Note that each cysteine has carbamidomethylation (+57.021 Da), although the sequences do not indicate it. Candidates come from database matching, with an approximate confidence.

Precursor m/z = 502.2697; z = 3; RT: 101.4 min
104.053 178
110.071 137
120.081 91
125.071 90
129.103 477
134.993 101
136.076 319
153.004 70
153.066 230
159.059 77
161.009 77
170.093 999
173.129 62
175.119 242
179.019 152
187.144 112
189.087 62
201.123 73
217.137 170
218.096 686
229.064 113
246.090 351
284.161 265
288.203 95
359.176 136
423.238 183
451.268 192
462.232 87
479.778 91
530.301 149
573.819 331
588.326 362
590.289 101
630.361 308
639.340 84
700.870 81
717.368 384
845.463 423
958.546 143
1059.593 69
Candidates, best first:
- NMLSTIKEHYLR - near certain, 99%
Error: +0.3 ppm
Intensity explained: 61%
Backbone bonds with an ion: 10 of 11
Source protein: Large ribosomal subunit protein uL29m (LtaPh_0402500, A0A640K7U3)
Protein positions: 59-70
Peak assignments:
175.119 → y1
288.203 → y2
451.268 → y3
588.326 → y4
717.368 → y5
845.463 → y6
423.238 → y6²⁺
958.546 → y7
479.778 → y7²⁺
1059.593 → y8
530.301 → y8²⁺
573.819 → y9²⁺
630.361 → y10²⁺
246.090 → b2
359.176 → b3
229.064 → b2-NH3
218.096 → a2
173.129 → internal LS-CO
189.087 → internal ST
201.123 → internal LS
104.053 → immonium M
110.071 → immonium H
136.076 → immonium Y

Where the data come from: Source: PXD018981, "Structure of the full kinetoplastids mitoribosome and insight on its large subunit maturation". Species listed for the study: Leishmania tarentolae and Trypanosoma cruzi cruzi. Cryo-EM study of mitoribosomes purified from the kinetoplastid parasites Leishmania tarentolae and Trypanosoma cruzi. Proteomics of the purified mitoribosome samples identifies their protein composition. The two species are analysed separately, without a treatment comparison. Digestion: trypsin. Which instrument? Q Exactive.